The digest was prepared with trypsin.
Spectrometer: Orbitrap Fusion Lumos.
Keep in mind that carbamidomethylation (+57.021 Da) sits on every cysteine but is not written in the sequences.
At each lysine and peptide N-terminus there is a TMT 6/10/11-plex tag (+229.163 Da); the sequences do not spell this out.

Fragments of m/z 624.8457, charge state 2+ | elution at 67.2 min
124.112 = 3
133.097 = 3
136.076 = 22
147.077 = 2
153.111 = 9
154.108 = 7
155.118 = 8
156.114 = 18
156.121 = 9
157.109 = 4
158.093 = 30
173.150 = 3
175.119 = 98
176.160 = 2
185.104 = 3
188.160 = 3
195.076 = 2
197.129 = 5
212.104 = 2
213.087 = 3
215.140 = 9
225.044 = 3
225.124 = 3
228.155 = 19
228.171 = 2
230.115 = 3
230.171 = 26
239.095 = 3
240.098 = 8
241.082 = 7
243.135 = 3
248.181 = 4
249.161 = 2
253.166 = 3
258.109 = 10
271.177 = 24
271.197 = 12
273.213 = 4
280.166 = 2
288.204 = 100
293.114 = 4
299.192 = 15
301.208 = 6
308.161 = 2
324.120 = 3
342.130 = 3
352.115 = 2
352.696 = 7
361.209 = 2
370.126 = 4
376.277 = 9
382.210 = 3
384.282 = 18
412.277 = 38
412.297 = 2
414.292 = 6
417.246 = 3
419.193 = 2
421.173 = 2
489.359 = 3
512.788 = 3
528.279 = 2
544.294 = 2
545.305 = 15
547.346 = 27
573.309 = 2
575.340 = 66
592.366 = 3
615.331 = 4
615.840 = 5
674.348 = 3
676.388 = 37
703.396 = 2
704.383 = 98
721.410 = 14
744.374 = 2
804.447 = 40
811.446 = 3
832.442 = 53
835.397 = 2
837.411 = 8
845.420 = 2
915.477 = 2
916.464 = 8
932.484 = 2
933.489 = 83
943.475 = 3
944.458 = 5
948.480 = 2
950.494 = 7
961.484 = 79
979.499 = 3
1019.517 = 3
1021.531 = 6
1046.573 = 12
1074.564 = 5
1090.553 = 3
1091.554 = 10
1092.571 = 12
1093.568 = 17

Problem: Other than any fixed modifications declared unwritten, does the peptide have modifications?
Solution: The answer is no.

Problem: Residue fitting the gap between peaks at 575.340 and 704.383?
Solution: Gap: 129.043 | Match: glutamate (E) | Residue mass: 129.043

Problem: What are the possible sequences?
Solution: MTLEQELR, 99%

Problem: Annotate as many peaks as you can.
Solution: 288.204 = y2, 175.119 = y1, 704.383 = b4, 933.489 = a6, 961.484 = b6, 575.340 = b3, 832.442 = b5, 804.447 = a5, 676.388 = a4, 158.093 = y1-NH3, 547.346 = a3, 230.171 = tag ion, 271.177 = y2-NH3, 545.305 = y4, 1046.573 = a7, 258.109 = int(EQ), 215.140 = int(TL), 240.098 = int(EQ-H2O), 944.458 = b6-NH3, 1074.564 = b7, 197.129 = int(TL-H2O), 615.840 = precursor-H2O++, 157.109 = y1-H2O, 943.475 = b6-H2O, 225.124 = int(LE-H2O), 417.246 = y3, 674.348 = y5, 243.135 = int(LE), 230.115 = int(EQ-CO), 361.209 = b1, 528.279 = y4-NH3

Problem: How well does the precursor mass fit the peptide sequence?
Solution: Calculated m/z 624.8446 implies an error of +1.7 ppm.

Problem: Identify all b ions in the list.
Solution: b1, b3, b4, b5, b6 and b7.

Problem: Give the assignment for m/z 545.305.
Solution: Identity of m/z 545.305: y4 - the last 4 residues (QELR), charge 1+.